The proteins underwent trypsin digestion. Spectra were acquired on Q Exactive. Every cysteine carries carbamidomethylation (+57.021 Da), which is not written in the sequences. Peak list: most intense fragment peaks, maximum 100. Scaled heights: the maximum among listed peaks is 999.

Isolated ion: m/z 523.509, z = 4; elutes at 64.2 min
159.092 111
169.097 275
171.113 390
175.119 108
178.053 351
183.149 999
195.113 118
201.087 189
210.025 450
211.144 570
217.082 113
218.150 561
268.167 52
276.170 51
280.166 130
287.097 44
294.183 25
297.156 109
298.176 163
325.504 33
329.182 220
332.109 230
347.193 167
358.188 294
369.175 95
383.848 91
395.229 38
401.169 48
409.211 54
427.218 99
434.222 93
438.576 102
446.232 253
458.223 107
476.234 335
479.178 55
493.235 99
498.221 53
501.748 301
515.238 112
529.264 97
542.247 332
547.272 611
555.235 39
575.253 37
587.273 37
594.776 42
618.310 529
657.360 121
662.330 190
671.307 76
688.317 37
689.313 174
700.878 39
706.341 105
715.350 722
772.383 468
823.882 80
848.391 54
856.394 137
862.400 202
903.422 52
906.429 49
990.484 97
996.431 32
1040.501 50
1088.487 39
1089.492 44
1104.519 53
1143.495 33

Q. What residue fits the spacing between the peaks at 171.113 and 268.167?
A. The gap is 97.054, which matches proline (P), residue mass 97.053.

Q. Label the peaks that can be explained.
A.
b2: 171.113
y2: 218.150
b3: 268.167
int. PLS-H2O: 280.166
int. GPAA: 297.156
int. PLS: 298.176
y3-H2O: 329.182
int. SED: 332.109
y3: 347.193
y7++: 358.188
int. PAAE: 369.175
int. AAEE: 401.169
int. PLSE: 427.218
y4-H2O: 458.223
y4: 476.234
int. SEDF: 479.178
int. PAAEE: 498.221
y10-H2O++: 515.238
y5-H2O: 529.264
int. PLSED: 542.247
y5: 547.272
y6: 618.310
int. PLSEDF: 689.313
y8: 772.383
y17-H2O++: 903.422
y11-CH4SO: 1040.501

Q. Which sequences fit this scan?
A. VAPLSEDFKGQM(ox)GPAAEEAK (prob. 99%)

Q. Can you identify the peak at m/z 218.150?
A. Assignment for m/z 218.150: y2, i.e. the last 2 residues (AK), charge 1+.

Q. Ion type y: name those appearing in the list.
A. y2, y3, y4, y5, y6, y7 and y8.

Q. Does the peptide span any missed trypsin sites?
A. n = 1; after K9.

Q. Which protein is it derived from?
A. Apolipoprotein A-I isoform X1 (LOC100136573, A0A1S3NQ06), residues 227 to 246; number of other genes with the same peptide: 1.